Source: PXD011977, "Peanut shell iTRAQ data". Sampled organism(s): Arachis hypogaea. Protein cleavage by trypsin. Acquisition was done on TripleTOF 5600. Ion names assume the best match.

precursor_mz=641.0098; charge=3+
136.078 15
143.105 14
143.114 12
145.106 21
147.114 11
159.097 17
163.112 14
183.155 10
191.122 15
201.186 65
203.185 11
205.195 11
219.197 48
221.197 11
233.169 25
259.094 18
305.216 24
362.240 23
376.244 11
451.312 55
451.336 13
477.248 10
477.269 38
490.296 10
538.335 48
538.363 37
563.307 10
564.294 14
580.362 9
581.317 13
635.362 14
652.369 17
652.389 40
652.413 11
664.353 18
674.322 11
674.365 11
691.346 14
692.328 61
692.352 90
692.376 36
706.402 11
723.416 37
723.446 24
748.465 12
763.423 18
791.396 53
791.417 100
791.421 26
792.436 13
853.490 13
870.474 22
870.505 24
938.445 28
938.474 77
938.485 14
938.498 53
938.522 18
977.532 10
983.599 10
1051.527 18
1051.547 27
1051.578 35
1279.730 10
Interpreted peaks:
* 451.312 = y1 +K[iTRAQ8plex]
* 652.389 = y3 +NS
* 723.416 = y4 +A
* 870.505 = y5 +F
* 983.599 = y6 +L
* 362.240 = b1 +[iTRAQ8plex]-G
* 477.269 = b2 +D
* 564.294 = b3 +S
* 692.352 = b4 +Q
* 791.421 = b5 +V
* 938.485 = b6 +F
* 1051.578 = b7 +L
* 706.402 = y4-NH3
* 664.353 = a4
* 763.423 = a5
* 635.362 = p-NH3+++
* 305.216 = whole tag
Leading candidate: [iTRAQ8plex]-GDSQVFLFANSK[iTRAQ8plex]
How sure: confident
Modifications: an iTRAQ 8-plex tag on the N-terminus and an iTRAQ 8-plex tag on K12 | Theoretical neutral mass: 1920.0566 Da | Intensity explained: 30% | Bond coverage: 10 of 11 | Order not shown by the fragments: N10-S11